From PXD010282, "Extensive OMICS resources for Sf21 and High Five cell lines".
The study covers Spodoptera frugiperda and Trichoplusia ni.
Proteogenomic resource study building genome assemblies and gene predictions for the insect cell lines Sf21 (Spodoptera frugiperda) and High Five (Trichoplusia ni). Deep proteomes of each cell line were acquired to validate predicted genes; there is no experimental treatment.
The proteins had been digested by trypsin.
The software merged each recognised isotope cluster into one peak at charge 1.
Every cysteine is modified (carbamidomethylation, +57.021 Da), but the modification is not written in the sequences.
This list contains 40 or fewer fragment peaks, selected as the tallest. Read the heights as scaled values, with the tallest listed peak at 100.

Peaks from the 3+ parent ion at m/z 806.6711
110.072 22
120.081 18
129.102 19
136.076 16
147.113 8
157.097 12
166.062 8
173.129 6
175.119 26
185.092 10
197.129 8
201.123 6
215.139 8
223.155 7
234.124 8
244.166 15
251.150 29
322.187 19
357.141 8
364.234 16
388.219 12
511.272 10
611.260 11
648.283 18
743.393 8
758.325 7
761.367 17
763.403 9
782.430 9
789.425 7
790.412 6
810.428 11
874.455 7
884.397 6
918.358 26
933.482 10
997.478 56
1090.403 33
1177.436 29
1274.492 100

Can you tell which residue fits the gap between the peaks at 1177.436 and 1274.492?
The gap equals 97.056 and corresponds to proline (P), which has a residue mass of 97.053.

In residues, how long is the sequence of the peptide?
Its length is 20 residues.

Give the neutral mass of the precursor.
It comes to 2416.991 Da, via (m/z − 1.00728) × 3.

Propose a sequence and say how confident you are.
IHLM[+15.9949]LDSNGM[+15.9949]PSGDCFCEFR - confident

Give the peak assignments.
110.072 [imm. H]; 120.081 [imm. F]; 157.097 [int. PS-CO]; 175.119 [y1]; 185.092 [int. PS]; 223.155 [a2]; 251.150 [b2]; 322.187 [y2]; 357.141 [int. PSGD]; 364.234 [b3]; 511.272 [b4]; 611.260 [y4]; 758.325 [y5]; 918.358 [y6]; 933.482 [b9-CH4SO]; 997.478 [b9]; 1090.403 [y8]; 1177.436 [y9]; 1274.492 [y10]